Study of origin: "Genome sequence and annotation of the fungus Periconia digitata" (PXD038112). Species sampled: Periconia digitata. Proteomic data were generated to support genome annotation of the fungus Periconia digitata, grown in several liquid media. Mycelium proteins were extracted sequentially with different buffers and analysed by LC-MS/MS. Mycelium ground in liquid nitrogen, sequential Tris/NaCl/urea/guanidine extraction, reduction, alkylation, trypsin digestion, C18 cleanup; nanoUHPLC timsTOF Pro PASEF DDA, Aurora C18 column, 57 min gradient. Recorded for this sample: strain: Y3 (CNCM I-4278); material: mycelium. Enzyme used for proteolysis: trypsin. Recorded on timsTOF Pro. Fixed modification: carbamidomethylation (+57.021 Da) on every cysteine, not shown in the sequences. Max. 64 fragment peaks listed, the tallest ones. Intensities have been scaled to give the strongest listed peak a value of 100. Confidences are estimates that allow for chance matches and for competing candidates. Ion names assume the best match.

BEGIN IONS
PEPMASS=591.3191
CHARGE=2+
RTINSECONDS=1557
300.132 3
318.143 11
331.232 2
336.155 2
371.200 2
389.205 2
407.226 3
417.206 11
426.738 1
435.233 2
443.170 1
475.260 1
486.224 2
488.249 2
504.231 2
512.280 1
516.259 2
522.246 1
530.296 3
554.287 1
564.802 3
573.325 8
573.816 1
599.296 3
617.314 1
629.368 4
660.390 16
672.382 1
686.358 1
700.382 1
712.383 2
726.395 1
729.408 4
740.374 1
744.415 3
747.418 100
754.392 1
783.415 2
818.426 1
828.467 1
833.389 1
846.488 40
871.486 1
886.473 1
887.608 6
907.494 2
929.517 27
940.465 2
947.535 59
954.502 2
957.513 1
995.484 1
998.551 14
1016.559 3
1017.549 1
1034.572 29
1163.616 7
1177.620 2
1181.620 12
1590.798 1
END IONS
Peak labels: 331.232 [y3 +LAK]; 660.390 [y6 +SEL]; 747.418 [y7 +S]; 846.488 [y8 +V]; 947.535 [y9 +T]; 1034.572 [y10 +S]; 336.155 [b3 +FST]; 522.246 [b5 +VS]; 729.408 [y7-H2O]; 828.467 [y8-H2O]; 929.517 [y9-H2O]; 1016.559 [y10-H2O]; 1017.549 [y10-NH3]; 318.143 [b3-H2O]; 417.206 [b4-H2O]; 833.389 [b8-H2O]
Rank 1: FSTVSSELLAK 99%
PTMs: none; Chemical formula: C53H88N12O18; Calculated monoisotopic mass: 1180.6340 Da; Mass error: -8.7 ppm; Cleavages seen: 6 of 10; Organism: Periconia digitata; Measured neutral mass: 1180.624 Da